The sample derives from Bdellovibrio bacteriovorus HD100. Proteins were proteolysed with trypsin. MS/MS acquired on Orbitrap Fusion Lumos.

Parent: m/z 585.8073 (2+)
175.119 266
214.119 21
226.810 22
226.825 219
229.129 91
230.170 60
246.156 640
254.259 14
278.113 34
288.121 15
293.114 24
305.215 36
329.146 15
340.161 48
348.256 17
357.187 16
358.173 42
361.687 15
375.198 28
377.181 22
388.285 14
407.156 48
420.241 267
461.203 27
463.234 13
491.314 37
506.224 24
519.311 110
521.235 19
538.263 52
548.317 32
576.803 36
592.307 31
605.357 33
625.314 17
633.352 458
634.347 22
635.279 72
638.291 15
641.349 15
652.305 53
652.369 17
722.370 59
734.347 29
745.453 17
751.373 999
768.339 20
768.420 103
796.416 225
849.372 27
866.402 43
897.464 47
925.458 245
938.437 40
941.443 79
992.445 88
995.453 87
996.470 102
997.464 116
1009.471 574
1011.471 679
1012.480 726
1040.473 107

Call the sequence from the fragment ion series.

The uncharged mass of the precursor at m/z 585.8073 (2+) is 1169.600 Da.

With water plus a proton (19.018) as the starting point, the y ladder from the C-terminus reads:
y1 175.119: +156.101 = R
y2 246.156: +71.037 = A
y3 375.198: +129.042 = E
y4 538.263: +163.065 = Y
y5 652.305: +114.042 = N
y6 751.373: +99.068 = V
Beyond the last y ion, up to the whole peptide (MH+): 419.23 = D with the terminal +304.21

In the b series, reading runs from the N-terminus and begins at a proton (1.007):
b1 420.241: +419.234 = D with the terminal +304.21
b2 519.311: +99.070 = V
b3 633.352: +114.041 = N
b4 796.416: +163.064 = Y
b5 925.458: +129.042 = E
End of the b ladder to MH+ - H2O: 227.14 = possibly A + R, or L/I + N, or Q + V (order not shown)

[TMTpro]-DVNYEAR is the matched peptide, and its calculated mass is 1169.600 Da.

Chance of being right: 99%
Marked peaks: 175.12 = y1 | 214.12 = int. VN | 229.13 = y2-NH3 | 246.16 = y2 | 278.11 = int. NY | 293.11 = int. YE | 305.22 = cleaved tag | 357.19 = y3-H2O | 358.17 = y3-NH3 | 375.20 = y3 | 377.18 = int. VNY | 407.16 = int. NYE | 420.24 = b1 | 491.31 = a2 | 506.22 = int. VNYE | 519.31 = b2 | 521.24 = y4-NH3 | 538.26 = y4 | 576.80 = p-H2O++ | 605.36 = a3 | 633.35 = b3 | 635.28 = y5-NH3 | 652.31 = y5 | 734.35 = y6-NH3 | 751.37 = y6 | 768.42 = a4 | 796.42 = b4 | 897.46 = a5 | 925.46 = b5